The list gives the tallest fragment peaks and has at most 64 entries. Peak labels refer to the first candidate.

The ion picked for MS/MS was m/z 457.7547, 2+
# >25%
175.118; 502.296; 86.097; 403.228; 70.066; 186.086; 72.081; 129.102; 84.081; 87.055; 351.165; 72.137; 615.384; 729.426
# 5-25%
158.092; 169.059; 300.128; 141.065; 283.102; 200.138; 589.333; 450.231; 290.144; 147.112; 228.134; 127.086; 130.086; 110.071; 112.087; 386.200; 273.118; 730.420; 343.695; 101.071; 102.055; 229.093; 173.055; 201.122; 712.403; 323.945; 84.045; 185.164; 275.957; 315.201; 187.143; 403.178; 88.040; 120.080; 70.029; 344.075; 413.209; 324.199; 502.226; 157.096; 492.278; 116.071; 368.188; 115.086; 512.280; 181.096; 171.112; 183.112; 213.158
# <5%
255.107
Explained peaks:
175.118	y1
290.144	y2
403.228	y3
502.296	y4
615.384	y5
729.426	y6
186.086	b2
300.128	b3
413.209	b4
512.280	b5
273.118	y2-NH3
386.200	y3-NH3
169.059	b2-NH3
283.102	b3-NH3
158.092	a2
185.164	int(LV-CO)
200.138	int(NL-CO)
213.158	int(LV)
228.134	int(NL)
229.093	int(NN)
72.081	imm V
86.097	imm L/I
87.055	imm N
88.040	imm D
112.087	imm R-NH3
Best match: ANNLVLDR
ID confidence: 0.99
Other possibilities: n/a
Elemental formula: C38H67N13O13
Calculated monoisotopic mass: 913.4981 Da
Error: -3.6 ppm
Explained intensity: 60%
Bond coverage: 6 of 7
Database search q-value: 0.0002
Measured neutral mass: 913.495 Da
Order not fixed by the main ion series: A1-N2

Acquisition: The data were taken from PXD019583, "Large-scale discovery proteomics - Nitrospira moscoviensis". organism=Nitrospira moscoviensis. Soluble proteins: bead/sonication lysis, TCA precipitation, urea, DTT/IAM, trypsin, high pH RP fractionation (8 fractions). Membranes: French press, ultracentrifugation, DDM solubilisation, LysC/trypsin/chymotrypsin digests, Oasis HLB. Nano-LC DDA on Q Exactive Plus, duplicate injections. Proteolytic enzyme: trypsin.